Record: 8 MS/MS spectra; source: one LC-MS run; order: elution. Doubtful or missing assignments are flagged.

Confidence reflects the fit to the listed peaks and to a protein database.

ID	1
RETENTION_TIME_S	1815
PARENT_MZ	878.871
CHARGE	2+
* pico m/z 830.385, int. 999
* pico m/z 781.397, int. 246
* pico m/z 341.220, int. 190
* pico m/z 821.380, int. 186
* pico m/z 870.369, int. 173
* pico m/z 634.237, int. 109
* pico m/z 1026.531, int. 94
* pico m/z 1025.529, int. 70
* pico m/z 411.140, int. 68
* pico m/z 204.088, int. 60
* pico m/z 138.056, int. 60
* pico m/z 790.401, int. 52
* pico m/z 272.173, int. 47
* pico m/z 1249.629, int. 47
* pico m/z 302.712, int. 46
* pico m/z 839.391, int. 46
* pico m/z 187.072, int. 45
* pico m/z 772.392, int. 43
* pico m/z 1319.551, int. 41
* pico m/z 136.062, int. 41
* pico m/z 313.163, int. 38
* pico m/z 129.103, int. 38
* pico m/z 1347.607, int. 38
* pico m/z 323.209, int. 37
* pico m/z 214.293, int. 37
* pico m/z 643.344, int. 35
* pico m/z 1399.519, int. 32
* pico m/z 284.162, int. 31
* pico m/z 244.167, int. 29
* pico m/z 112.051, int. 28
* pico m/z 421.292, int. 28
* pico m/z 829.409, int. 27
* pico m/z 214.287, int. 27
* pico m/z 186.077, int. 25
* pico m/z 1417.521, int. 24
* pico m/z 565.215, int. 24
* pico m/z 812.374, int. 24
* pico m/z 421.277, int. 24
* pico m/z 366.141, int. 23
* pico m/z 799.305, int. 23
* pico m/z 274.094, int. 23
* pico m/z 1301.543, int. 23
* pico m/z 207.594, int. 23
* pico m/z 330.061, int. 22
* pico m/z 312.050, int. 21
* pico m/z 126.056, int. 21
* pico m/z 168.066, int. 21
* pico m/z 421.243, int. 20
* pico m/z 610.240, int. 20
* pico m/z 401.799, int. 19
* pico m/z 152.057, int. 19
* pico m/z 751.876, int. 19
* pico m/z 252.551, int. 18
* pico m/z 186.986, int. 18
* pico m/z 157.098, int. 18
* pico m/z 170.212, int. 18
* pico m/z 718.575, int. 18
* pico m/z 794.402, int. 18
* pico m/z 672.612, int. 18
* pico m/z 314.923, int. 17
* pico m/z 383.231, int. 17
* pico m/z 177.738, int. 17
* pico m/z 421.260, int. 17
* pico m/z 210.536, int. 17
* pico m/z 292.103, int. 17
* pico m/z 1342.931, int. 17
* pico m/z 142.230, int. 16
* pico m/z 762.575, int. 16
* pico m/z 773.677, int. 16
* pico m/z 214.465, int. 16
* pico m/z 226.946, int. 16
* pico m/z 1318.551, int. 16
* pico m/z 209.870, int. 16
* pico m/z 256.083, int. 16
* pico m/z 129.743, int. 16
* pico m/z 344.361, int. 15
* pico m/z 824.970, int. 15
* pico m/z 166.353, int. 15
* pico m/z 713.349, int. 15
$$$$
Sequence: S(ph)RSPGS(ph)PVGEGTGSPPK (55%); alternatively SRS(ph)PGS(ph)PVGEGTGSPPK (40%)
Positional isomers that this scan does not fully resolve.
Protein: Alpha-adducin (ADD1, P35611)
Organism: Homo sapiens
Measured neutral mass: 1755.727 Da
Explained peaks (best match):
- 129.103: y1-H2O
- 244.167: y2
- 313.163: b3-H3PO4
- 323.209: y3-H2O
- 341.220: y3
- 411.140: b3
- 565.215: b5
- 634.237: b6-H3PO4
- 643.344: y7
- 772.392: y8
- 829.409: y9
- 1025.529: y11
- 1318.551: b14-H3PO4

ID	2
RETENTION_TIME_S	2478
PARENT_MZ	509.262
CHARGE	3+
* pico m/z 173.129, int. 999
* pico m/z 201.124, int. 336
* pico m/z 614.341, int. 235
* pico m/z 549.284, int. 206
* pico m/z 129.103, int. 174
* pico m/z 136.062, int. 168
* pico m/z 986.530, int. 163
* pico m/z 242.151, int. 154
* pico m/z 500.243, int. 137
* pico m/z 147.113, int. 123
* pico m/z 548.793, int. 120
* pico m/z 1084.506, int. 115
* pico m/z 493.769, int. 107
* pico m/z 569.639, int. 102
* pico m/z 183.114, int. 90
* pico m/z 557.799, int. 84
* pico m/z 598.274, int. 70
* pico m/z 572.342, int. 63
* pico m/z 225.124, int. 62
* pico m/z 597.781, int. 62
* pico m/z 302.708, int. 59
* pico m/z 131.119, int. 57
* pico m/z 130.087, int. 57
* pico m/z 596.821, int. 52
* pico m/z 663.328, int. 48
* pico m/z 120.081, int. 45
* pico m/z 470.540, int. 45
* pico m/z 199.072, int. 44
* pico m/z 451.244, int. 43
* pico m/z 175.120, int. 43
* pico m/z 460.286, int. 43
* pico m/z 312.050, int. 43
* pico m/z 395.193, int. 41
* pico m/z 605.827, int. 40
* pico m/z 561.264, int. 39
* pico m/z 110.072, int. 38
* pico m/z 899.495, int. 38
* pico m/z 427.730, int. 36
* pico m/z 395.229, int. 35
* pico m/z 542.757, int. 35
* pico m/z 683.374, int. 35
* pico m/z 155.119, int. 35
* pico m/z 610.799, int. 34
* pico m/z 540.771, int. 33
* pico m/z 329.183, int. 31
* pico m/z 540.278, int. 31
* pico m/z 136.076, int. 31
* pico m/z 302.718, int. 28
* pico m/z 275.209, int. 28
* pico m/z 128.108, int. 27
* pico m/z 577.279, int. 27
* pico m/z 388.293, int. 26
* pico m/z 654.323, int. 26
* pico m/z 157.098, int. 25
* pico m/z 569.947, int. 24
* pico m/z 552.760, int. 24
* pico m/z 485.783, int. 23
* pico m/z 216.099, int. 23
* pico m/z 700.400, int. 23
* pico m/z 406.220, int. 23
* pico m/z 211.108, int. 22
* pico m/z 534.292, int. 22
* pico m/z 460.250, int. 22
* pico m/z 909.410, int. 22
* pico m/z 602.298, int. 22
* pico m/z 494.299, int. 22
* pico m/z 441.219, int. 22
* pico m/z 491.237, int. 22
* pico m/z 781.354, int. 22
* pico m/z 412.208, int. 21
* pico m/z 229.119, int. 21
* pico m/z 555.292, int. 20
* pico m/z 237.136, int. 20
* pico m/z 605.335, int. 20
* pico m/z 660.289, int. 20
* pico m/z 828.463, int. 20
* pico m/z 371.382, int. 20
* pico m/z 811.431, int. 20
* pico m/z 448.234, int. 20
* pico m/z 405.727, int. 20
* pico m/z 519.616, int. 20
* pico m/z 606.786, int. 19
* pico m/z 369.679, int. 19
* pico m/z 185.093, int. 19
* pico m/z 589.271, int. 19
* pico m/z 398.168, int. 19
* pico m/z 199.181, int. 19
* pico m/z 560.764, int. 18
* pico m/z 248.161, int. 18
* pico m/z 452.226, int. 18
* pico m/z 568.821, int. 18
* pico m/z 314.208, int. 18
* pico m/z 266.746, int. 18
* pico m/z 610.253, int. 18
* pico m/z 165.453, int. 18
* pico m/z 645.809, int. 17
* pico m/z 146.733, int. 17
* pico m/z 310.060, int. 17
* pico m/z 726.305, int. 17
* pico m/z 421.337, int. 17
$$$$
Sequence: SIIQSAQQDS(ph)IKK (99%)
Explained intensity: 56%
Backbone bonds with an ion: 7 of 12
Protein: Stalled ribosome sensor GCN1 (GCN1, Q92616)
Organism: Homo sapiens
Measured neutral mass: 1524.764 Da
Residues the ladder does not order: S1-I2, S5-D9
Explained peaks:
- 129.103: y1-H2O
- 130.087: y1-NH3
- 147.113: y1
- 173.129: a2
- 183.114: b2-H2O
- 201.124: b2
- 216.099: int QS
- 242.151: int IQ
- 275.209: y2
- 314.208: b3
- 329.183: int IQS
- 388.293: y3
- 493.769: y9-H3PO4^2
- 542.757: y9^2
- 555.292: y4
- 557.799: y10-H3PO4^2
- 572.342: y5-H3PO4
- 597.781: y10-H2O^2
- 598.274: y10-NH3^2
- 606.786: y10^2
- 614.341: y11-H3PO4^2
- 654.323: y11-H2O^2
- 663.328: y11^2
- 700.400: y6-H3PO4
- 781.354: y6-NH3
- 828.463: y7-H3PO4
- 899.495: y8-H3PO4
- 909.410: y7-NH3
- 986.530: y9-H3PO4
- 1084.506: y9

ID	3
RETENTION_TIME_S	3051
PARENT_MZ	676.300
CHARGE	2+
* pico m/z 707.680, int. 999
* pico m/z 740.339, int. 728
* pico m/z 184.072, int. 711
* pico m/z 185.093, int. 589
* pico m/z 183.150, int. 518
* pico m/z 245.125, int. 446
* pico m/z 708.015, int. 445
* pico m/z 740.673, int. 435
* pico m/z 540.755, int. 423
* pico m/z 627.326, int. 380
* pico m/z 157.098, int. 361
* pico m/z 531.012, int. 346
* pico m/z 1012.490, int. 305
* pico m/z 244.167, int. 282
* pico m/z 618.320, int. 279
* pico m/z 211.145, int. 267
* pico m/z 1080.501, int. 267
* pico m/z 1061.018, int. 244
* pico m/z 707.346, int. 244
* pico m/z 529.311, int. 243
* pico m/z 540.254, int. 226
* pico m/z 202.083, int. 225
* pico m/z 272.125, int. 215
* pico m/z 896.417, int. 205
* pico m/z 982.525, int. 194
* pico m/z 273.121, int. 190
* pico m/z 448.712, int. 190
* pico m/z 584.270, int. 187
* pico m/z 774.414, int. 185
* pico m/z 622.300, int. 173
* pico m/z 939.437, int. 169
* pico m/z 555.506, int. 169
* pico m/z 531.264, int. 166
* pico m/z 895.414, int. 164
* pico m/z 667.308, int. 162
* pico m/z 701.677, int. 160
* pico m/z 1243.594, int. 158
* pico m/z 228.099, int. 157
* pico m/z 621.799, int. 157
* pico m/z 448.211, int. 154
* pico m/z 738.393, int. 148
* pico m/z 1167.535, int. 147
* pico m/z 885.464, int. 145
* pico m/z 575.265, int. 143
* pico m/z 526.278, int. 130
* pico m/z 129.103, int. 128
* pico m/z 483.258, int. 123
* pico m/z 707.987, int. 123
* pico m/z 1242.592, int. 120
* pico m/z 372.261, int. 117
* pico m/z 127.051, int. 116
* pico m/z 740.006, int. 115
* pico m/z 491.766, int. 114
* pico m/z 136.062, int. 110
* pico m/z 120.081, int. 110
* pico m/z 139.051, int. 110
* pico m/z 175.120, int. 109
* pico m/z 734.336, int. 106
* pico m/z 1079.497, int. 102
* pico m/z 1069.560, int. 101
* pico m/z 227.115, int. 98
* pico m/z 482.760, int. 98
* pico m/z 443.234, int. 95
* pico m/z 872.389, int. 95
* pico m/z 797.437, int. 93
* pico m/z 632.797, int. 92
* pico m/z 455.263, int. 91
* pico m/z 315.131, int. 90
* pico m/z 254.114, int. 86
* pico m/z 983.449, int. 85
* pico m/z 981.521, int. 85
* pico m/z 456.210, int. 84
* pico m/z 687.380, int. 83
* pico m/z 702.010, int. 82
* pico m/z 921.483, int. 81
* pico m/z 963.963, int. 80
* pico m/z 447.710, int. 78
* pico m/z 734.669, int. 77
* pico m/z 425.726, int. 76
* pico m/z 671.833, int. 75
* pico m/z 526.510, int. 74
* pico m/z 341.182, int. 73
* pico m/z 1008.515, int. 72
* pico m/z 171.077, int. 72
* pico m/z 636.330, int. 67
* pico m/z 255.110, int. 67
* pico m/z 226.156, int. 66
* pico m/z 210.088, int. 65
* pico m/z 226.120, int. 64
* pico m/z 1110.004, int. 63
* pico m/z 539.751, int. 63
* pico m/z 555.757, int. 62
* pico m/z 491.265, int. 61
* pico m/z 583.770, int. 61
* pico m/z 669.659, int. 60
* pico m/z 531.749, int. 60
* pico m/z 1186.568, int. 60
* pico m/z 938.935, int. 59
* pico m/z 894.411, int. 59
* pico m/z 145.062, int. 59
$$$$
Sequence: SSASFSTTAVS(ph)AR (25%); alternatively SSASFST(ph)TAVSAR (25%); alternatively SSASFS(ph)TTAVSAR (25%); alternatively SSASFSTT(ph)AVSAR (15%)
Positional isomers that this scan does not fully resolve.
Protein: Syntaxin-binding protein 1 (STXBP1, P61764)
Organism: Homo sapiens
Measured neutral mass: 1350.585 Da
Explained peaks (best match):
- 120.081: imm F
- 175.120: y1
- 228.099: b3-H2O
- 315.131: b4-H2O
- 687.380: y7-H3PO4
- 774.414: y8-H3PO4
- 872.389: y8
- 921.483: y9-H3PO4
- 939.437: b10
- 1008.515: y10-H3PO4
- 1079.497: b12-H3PO4

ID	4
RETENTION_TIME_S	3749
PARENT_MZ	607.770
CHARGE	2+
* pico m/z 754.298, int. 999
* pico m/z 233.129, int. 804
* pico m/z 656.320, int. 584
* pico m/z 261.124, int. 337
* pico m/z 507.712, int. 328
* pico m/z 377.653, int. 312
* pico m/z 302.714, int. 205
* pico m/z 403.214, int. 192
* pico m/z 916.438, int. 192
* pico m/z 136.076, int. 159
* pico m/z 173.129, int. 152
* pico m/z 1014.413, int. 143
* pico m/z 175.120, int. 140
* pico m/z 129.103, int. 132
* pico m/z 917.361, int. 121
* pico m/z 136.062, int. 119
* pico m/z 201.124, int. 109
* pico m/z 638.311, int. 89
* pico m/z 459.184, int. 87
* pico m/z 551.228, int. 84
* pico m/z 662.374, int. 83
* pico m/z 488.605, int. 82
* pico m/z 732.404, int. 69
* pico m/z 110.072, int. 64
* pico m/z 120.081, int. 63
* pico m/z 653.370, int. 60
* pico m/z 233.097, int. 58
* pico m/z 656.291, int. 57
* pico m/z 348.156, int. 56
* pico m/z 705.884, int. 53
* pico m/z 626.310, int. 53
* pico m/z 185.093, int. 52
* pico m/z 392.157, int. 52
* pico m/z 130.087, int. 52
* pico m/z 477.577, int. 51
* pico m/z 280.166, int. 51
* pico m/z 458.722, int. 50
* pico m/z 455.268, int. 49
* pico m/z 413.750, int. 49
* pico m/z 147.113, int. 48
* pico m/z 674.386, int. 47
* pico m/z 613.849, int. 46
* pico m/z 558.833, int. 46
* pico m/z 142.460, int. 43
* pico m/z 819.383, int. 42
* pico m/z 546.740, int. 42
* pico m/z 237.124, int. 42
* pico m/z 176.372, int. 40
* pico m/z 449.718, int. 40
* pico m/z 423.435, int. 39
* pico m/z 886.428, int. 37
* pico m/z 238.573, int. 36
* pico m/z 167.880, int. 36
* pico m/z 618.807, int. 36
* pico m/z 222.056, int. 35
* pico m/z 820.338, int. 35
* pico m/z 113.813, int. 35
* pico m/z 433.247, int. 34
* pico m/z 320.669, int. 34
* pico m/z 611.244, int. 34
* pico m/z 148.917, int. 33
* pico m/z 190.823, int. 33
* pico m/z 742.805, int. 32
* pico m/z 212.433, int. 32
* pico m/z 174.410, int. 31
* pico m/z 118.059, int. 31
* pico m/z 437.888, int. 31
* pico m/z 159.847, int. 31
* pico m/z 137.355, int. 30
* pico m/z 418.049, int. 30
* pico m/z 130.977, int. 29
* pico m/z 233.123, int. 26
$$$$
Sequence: LSPYPSS(ph)PMR (90%); alternatively LSPYPS(ph)SPMR (10%)
Positional isomers that this scan does not fully resolve.
Explained intensity: 66%
Backbone bonds with an ion: 6 of 9
Protein: WD repeat-containing protein 47 (WDR47, O94967)
Organism: Homo sapiens
Measured neutral mass: 1213.525 Da
Residues the ladder does not order: P5-S7, P8-M9
Explained peaks (best match):
- 136.076: imm Y
- 173.129: a2
- 175.120: y1
- 185.093: int SP
- 201.124: b2
- 233.129: int PY-CO
- 261.124: int PY
- 280.166: b3-H2O
- 348.156: int SPY
- 377.653: y6^2
- 403.214: y3
- 458.722: y8-H3PO4^2
- 459.184: y7^2
- 507.712: y8^2
- 551.228: y9^2
- 656.320: y6-H3PO4
- 754.298: y6
- 819.383: y7-H3PO4
- 916.438: y8-H3PO4
- 917.361: y7
- 1014.413: y8

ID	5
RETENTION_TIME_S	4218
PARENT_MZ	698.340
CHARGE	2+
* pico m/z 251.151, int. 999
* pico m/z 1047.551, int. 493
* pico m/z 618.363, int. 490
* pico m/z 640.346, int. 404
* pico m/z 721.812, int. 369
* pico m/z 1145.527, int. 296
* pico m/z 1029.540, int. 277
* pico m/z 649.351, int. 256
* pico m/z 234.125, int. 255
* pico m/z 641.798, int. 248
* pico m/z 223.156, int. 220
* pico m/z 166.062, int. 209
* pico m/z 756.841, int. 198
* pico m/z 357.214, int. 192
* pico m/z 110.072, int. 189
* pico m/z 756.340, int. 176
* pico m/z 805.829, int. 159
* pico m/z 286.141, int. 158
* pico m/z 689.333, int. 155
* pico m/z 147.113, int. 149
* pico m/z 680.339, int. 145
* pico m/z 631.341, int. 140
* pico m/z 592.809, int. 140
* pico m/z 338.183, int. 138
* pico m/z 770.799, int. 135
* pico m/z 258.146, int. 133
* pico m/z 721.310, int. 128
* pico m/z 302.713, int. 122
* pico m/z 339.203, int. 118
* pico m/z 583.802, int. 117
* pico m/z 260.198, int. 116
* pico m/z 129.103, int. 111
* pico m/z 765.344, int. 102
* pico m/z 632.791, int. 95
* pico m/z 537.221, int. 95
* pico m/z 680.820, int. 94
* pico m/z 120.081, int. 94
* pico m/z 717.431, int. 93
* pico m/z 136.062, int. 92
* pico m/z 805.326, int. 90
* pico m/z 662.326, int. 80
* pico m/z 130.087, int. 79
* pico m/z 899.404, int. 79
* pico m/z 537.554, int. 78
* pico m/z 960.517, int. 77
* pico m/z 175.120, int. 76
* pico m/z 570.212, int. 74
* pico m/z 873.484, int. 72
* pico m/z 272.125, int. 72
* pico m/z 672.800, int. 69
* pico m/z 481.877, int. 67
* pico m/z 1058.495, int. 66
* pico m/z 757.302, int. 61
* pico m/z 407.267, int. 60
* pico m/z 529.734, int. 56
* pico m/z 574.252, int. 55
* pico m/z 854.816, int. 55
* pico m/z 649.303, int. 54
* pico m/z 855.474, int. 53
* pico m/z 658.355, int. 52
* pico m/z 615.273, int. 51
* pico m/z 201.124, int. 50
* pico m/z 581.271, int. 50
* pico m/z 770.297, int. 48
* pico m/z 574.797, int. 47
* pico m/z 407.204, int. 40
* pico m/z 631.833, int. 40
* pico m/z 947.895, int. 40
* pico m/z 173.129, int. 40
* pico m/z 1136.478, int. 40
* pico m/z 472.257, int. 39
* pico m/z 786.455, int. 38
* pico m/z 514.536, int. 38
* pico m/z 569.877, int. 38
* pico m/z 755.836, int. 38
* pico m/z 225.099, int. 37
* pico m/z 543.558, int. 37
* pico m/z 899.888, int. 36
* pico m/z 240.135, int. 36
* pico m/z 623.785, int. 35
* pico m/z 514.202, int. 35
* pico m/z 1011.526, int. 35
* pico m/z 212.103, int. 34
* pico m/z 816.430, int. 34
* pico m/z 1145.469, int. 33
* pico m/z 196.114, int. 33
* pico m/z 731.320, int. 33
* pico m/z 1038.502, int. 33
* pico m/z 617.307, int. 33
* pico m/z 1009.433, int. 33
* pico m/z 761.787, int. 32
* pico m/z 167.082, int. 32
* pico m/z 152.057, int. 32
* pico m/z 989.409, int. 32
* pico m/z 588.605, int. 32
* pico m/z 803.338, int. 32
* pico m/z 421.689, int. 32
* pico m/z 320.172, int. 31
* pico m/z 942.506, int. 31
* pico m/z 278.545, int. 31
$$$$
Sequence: LHSSSS(ph)VPNFLK (70%); alternatively LHSSS(ph)SVPNFLK (15%); alternatively LHSS(ph)SSVPNFLK (10%)
Positional isomers that this scan does not fully resolve.
Protein: Isoform 2 of TBC1 domain family member 1 (TBC1D1, Q86TI0-2)
Organism: Homo sapiens
Measured neutral mass: 1394.665 Da
Explained peaks (best match):
- 110.072: imm H
- 120.081: imm F
- 129.103: y1-H2O
- 130.087: y1-NH3
- 147.113: y1
- 212.103: int PN
- 223.156: a2
- 225.099: int HS
- 251.151: b2
- 260.198: y2
- 320.172: b3-H2O
- 338.183: b3
- 407.204: b4-H2O
- 407.267: y3
- 472.257: int PNFL
- 581.271: b6-H3PO4
- 592.809: y11-H3PO4^2
- 618.363: y5
- 632.791: y11-H2O^2
- 641.798: y11^2
- 649.351: parent-H3PO4^2
- 680.339: b7-H3PO4
- 689.333: parent-H2O^2
- 717.431: y6
- 786.455: y7-H3PO4
- 873.484: y8-H3PO4
- 960.517: y9-H3PO4
- 989.409: b9
- 1038.502: b10-H3PO4
- 1047.551: y10-H3PO4
- 1058.495: y9
- 1136.478: b10
- 1145.527: y10

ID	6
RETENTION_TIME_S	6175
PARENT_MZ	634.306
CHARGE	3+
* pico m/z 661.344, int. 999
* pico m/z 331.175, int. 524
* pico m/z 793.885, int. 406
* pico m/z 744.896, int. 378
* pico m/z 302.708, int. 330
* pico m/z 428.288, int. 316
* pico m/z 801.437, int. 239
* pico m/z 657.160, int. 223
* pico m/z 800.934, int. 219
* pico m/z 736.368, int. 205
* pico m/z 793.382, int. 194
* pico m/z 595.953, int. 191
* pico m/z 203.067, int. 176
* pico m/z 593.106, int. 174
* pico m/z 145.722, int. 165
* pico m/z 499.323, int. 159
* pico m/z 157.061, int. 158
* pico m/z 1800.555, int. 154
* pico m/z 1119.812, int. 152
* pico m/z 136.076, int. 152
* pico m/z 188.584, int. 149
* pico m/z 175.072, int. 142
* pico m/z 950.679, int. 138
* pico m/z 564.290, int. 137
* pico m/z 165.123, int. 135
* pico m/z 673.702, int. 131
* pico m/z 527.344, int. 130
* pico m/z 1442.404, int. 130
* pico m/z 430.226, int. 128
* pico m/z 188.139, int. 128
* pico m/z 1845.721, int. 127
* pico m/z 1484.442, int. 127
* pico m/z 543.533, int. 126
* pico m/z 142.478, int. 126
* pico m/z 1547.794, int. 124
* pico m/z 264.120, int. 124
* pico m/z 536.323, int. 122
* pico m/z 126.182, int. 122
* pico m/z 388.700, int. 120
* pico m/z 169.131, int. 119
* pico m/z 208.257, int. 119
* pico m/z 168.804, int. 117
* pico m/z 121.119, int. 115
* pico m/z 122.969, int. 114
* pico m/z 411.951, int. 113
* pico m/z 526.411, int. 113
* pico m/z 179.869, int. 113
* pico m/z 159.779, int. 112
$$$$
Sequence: SDLDYIRS(ph)PLPFQNR (90%)
Explained intensity: 31%
Backbone bonds with an ion: 4 of 14
Protein: A-kinase anchor protein 9 (AKAP9, Q99996)
Organism: Homo sapiens
Measured neutral mass: 1899.896 Da
Residues the ladder does not order: S1-D2, D4-L10, F12-R15
Explained peaks:
- 136.076: imm Y
- 175.072: a2
- 203.067: b2
- 331.175: y5^2
- 564.290: y4
- 661.344: y5
- 793.382: y12^2
- 800.934: y13-H3PO4^2
- 801.437: y13-H3PO4^2+i

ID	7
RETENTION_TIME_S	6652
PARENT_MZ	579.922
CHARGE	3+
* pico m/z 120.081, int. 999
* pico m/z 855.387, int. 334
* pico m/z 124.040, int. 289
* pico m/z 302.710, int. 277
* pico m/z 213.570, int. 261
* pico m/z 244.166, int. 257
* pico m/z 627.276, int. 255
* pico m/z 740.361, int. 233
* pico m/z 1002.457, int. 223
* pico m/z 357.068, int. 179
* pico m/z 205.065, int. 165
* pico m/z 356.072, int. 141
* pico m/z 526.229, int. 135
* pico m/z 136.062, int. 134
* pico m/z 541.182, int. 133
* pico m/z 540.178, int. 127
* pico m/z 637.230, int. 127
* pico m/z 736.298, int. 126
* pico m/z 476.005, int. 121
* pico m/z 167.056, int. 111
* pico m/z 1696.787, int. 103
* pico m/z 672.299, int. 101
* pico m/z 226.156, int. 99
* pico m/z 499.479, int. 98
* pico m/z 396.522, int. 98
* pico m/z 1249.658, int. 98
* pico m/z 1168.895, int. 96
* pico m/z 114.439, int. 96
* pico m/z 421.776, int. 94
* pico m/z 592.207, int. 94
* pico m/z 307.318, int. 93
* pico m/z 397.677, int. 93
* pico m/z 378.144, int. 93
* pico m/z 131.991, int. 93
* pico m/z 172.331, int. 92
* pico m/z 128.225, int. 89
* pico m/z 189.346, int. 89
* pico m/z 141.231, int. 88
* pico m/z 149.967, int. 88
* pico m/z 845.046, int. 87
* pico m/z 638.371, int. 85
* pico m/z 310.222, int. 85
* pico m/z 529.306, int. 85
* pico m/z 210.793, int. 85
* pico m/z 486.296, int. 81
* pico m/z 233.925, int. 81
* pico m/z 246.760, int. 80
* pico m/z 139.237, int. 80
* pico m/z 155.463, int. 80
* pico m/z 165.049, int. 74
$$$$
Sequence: GM(ox)YDGPVFDLTTT(ph)PK (80%); alternatively GM(ox)YDGPVFDLTT(ph)TPK (15%)
Positional isomers that this scan does not fully resolve.
Protein: Dihydropyrimidinase-related protein 3 (DPYSL3, Q14195)
Organism: Homo sapiens
Measured neutral mass: 1736.744 Da
Explained peaks (best match):
- 120.081: imm F
- 205.065: b2
- 226.156: y2-H2O
- 244.166: y2
- 526.229: y4
- 540.178: b5
- 627.276: y5
- 637.230: b6
- 672.299: b7-CH4SO
- 736.298: b7
- 740.361: y6
- 855.387: y7
- 1002.457: y8

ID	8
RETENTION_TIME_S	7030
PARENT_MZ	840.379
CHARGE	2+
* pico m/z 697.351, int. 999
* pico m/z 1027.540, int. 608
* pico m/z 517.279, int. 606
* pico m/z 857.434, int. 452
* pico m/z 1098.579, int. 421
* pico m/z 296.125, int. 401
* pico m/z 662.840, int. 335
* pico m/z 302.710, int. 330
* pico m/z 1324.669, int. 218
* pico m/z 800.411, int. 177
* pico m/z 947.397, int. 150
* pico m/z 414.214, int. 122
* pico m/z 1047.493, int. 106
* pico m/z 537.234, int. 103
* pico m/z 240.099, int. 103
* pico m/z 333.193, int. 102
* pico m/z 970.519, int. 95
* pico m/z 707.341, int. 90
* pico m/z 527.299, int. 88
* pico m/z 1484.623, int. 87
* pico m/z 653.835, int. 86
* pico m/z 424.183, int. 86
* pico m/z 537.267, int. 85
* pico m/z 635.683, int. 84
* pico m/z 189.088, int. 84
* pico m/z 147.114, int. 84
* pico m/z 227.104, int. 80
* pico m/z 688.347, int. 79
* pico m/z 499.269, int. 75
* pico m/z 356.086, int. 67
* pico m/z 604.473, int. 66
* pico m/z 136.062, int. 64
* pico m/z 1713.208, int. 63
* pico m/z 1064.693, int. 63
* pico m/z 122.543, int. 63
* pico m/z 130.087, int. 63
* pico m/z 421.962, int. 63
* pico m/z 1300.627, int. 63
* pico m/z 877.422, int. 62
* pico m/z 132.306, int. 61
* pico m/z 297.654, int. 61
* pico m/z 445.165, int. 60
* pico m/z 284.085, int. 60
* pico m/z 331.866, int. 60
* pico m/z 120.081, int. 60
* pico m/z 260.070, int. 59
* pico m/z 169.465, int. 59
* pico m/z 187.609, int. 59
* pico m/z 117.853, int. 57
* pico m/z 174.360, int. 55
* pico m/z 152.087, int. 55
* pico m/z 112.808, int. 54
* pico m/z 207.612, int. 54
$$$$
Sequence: STS(ph)PEAGLGPWPSWK (99%)
Explained intensity: 58%
Backbone bonds with an ion: 10 of 14
Protein: Ubiquitin carboxyl-terminal hydrolase 43 (USP43, Q70EL4)
Organism: Homo sapiens
Measured neutral mass: 1678.743 Da
Residues the ladder does not order: S1-T2, P4-E5, P10-W11, P12-S13
Explained peaks:
- 130.087: y1-NH3
- 147.114: y1
- 189.088: b2
- 227.104: int PE
- 333.193: y2
- 356.086: b3
- 499.269: y4-H2O
- 517.279: y4
- 653.835: y12-H2O^2
- 662.840: y12^2
- 697.351: y13-H3PO4^2
- 800.411: y6
- 857.434: y7
- 970.519: y8
- 1027.540: y9
- 1098.579: y10
- 1324.669: y12

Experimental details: The specimen is from Homo sapiens. Recorded for this sample: material: brain tissue, perirhinal cortex; clinical group: Alzheimer's disease (Braak stage III-IV); extract: Fe(III)-IMAC phosphopeptide enrichment. The sample was digested using trypsin. Fragmentation by HCD; spectra measured on Q Exactive HF.